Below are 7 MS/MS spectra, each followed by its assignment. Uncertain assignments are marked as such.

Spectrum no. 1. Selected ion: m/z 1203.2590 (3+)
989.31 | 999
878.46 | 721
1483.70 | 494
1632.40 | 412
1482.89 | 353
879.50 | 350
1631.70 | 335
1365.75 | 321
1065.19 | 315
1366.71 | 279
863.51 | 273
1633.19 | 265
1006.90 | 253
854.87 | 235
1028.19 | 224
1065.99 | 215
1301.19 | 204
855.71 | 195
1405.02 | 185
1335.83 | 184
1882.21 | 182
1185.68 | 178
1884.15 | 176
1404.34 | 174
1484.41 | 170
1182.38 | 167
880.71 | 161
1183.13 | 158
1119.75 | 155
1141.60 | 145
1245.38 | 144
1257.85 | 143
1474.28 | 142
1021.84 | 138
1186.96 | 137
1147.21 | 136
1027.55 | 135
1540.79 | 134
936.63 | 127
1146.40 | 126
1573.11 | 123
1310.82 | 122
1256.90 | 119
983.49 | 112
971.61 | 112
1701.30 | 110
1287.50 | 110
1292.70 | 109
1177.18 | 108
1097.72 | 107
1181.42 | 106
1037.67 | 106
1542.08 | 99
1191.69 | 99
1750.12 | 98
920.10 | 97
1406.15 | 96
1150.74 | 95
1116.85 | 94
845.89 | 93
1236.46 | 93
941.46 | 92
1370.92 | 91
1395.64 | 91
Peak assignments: none
Best match: no reliable match

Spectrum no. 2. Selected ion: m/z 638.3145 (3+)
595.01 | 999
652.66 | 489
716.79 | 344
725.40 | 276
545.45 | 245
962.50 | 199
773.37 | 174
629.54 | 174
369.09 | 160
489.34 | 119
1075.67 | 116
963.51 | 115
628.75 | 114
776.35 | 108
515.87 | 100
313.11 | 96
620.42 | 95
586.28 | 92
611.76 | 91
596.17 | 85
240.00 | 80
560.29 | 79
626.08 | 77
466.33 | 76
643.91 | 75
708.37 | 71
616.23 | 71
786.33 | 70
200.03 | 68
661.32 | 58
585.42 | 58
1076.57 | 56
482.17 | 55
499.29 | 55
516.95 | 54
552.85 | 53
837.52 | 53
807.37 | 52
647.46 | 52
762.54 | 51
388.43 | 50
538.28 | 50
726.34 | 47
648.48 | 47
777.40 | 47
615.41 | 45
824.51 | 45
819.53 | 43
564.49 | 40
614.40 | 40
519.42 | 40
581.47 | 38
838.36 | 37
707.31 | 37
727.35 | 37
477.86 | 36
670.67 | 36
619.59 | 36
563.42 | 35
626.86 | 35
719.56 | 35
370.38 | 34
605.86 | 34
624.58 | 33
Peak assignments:
519.42: y5
647.46: y6
545.45: y10++
595.01: y11++
652.66: y12++
716.79: y13++
773.37: y14++
515.87: y14+++
837.52: y15++
240.00: b2
369.09: b3
482.17: b4
725.40: b6
824.51: b7
807.37: b7-NH3
489.34: b9-H2O++
586.28: y11-NH3++ or y11-H2O++
726.34: b6 M+1
Best match: [Gln->pyro-Glu]-QQELKDVGNRDQMAAAR [very high, 99%]
Formula: C77H129N27O28S | Calculated monoisotopic mass: 1911.9221 Da | Cleavages seen: 8 of 16 | Taxon: Mus musculus

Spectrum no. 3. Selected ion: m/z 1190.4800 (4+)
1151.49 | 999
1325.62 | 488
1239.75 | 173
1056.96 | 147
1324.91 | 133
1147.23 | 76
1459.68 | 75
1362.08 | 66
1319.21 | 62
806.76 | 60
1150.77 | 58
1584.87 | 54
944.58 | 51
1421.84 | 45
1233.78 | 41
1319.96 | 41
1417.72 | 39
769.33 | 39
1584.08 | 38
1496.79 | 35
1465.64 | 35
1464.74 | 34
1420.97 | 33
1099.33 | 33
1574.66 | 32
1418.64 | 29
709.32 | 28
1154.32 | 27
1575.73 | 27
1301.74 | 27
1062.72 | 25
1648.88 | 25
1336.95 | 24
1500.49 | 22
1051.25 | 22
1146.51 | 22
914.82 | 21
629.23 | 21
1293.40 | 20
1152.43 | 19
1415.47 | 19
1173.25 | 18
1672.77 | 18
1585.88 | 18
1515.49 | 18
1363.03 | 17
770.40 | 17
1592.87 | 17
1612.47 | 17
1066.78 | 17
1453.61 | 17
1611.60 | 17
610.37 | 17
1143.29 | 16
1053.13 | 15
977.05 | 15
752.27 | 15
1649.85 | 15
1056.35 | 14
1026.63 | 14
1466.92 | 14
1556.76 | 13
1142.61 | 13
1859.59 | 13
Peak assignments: none
Best match: unassigned

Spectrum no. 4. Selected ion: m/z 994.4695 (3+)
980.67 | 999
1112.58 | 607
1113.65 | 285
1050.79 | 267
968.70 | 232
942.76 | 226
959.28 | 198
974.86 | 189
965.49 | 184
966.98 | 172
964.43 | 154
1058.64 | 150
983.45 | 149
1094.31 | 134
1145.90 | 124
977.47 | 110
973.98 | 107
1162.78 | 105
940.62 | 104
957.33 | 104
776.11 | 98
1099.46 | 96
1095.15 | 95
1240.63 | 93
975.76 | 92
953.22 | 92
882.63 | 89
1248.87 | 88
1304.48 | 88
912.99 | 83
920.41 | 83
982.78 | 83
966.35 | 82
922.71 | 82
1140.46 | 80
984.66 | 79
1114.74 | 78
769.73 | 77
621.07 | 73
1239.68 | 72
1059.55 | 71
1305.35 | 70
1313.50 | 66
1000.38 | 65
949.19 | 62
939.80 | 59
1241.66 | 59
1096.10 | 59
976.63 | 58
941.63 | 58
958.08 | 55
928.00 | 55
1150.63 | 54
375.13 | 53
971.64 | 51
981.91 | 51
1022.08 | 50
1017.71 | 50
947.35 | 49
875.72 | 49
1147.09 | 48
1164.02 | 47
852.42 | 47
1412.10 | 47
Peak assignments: none
Best match: no reliable match

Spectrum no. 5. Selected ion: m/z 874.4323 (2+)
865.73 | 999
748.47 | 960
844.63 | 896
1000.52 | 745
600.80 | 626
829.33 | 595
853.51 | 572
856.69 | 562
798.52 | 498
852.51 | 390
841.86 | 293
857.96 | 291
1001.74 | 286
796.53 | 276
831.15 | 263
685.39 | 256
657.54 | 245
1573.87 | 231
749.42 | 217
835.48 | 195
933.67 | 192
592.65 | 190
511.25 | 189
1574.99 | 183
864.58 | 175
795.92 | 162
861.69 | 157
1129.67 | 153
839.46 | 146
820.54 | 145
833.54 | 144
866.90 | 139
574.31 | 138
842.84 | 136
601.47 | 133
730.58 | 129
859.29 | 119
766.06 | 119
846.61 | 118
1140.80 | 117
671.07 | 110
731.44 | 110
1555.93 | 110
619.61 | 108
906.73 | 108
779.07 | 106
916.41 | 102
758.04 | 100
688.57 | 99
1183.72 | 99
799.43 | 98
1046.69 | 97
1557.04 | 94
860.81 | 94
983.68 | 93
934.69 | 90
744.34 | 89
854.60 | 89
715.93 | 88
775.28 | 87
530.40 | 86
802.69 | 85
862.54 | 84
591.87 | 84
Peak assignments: none
Best match: unassigned

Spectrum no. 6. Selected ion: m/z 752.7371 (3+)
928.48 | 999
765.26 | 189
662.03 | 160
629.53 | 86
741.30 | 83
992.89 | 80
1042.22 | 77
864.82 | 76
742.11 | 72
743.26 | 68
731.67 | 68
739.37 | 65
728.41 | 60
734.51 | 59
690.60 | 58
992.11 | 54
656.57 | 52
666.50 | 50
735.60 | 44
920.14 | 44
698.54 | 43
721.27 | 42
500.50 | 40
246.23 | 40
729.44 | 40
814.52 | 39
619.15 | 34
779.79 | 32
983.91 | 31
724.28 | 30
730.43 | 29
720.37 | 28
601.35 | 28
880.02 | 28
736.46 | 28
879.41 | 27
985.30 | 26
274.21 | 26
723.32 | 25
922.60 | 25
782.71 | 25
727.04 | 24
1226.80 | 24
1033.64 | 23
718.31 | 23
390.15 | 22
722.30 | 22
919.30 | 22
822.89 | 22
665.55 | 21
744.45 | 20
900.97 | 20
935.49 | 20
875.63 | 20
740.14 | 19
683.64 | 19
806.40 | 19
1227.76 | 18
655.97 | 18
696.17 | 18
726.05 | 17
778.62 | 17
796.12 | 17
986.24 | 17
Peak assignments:
500.50: y4
629.53: y5
601.35: y10++
665.55: y11++
765.26: y13++
992.11: y17++
662.03: y17+++
274.21: b2
728.41: b6
985.30: b17++
246.23: a2
928.48: b16++ or y16++
Best match: C[Carbamidomethyl]IKPNDAKQPGRFDEVLIR [very high, 99%]
Formula: C98H162N30O29S | Calculated monoisotopic mass: 2255.1845 Da | Cleavages seen: 7 of 18 | Taxon: Mus musculus

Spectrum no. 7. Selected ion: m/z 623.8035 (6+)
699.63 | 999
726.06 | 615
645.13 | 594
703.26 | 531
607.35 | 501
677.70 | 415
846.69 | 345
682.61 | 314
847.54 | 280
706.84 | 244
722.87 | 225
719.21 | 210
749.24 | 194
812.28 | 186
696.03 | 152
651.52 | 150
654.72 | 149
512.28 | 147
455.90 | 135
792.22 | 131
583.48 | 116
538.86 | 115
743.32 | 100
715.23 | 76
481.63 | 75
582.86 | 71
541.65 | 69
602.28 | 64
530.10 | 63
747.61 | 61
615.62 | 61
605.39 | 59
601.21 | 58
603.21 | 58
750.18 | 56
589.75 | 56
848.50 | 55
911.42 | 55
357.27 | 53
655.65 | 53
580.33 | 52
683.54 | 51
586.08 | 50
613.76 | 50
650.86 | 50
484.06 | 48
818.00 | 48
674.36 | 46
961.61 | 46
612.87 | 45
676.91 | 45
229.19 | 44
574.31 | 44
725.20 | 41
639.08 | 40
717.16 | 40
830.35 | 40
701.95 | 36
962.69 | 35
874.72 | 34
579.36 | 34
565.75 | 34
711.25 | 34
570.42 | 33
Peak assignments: none
Best match: no peptide assigned

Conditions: Sample organism: Mus musculus. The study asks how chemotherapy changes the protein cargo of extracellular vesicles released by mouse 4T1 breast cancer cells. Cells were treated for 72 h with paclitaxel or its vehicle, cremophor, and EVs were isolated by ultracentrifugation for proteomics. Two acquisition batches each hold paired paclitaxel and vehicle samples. Analysis was carried out on LTQ Orbitrap Elite. Low-resolution MS/MS; allow 0.5 m/z on fragment masses.